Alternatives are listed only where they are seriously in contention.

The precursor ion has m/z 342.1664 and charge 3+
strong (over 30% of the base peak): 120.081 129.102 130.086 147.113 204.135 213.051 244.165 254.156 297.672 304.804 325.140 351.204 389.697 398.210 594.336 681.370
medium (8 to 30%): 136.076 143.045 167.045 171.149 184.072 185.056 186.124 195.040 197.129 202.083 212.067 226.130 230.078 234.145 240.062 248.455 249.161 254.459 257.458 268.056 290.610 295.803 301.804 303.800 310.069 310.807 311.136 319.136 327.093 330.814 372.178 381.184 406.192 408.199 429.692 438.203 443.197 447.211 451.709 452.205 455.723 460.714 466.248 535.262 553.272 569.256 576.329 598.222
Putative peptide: no confident match
Measured neutral mass: 1023.477 Da

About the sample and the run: The biological source of the sample is Homo sapiens. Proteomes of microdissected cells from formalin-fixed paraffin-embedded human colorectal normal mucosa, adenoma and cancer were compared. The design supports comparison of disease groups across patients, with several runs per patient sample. Sample details: material: colorectal tissue, microdissected cells (FFPE); clinical group: adenoma. The technique used to fragment the peptides was HCD.